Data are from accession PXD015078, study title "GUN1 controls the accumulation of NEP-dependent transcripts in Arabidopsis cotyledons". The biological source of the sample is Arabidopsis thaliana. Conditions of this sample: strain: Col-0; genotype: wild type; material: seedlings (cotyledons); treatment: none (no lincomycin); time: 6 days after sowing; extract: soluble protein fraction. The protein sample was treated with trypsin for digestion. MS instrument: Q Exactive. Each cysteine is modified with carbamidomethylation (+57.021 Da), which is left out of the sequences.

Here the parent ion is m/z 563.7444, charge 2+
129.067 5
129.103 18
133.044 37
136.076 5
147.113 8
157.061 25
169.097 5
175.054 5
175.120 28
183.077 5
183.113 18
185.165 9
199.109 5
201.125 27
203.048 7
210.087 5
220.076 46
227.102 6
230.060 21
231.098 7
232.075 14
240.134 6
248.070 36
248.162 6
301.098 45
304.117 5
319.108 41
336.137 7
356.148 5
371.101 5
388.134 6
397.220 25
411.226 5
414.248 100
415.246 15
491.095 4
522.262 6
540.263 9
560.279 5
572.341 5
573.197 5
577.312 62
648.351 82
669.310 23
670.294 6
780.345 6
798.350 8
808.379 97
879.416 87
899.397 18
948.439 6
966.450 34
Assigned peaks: 133.044 = a1 | 136.076 = immonium Y | 169.097 = internal PA | 175.120 = y1 | 220.076 = a2 | 230.060 = b2-H2O | 232.075 = internal AC | 240.134 = internal PAA | 248.070 = b2 | 301.098 = b3-H2O | 319.108 = b3 | 397.220 = y4-NH3 | 414.248 = y4 | 560.279 = y5-NH3 | 577.312 = y5 | 648.351 = y6 | 808.379 = y7 | 879.416 = y8 | 948.439 = y9-H2O | 966.450 = y9
Ranked matches:
1. CSACAYPAAR (confident)
Modifications: only the fixed ones
Elemental formula: C45H71N15O15S2
Explained intensity: 73%